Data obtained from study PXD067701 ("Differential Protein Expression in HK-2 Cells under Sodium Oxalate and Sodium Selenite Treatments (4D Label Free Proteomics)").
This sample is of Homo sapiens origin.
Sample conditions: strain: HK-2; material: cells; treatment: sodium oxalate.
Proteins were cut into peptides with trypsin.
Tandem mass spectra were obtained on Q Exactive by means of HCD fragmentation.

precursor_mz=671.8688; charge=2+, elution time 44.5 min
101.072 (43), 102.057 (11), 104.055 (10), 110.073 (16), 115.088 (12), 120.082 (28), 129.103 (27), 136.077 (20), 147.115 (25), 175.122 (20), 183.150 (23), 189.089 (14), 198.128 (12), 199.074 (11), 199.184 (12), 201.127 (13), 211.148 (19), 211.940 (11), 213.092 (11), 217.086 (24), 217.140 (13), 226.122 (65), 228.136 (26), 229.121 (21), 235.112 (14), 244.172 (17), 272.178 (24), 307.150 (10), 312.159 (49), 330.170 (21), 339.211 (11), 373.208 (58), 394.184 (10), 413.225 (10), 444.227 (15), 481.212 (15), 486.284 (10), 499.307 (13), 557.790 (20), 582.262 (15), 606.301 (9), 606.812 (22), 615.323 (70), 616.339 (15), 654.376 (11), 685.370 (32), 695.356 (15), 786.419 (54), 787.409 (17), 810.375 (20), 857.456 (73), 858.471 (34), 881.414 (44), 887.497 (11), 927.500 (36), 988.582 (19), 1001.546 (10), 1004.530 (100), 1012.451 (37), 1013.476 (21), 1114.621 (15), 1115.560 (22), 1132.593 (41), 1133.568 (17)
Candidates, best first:
1. LPQFATGENLPR | firm
Cleavages seen: 9 of 11; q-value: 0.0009; Source protein: Apoptosis inhibitor 5 (API5, Q9BZZ5); Protein positions: 86-97; Order taken from the database: G7-E8, N9-L10
Peak labels: y1 at 175.122, y2 at 272.178, y4 at 499.307, y6 at 685.370, y7 at 786.419, y8 at 857.456, y9 at 1004.530, y10 at 1132.593, y11 2+ at 615.323, b2 at 211.148, b3 at 339.211, b4 at 486.284, y10-NH3 at 1115.560, y10-H2O 2+ at 557.790, y11-NH3 2+ at 606.812, a2 at 183.150, internal-PQFA at 444.227, immonium Q at 101.072, immonium E at 102.057, immonium F at 120.082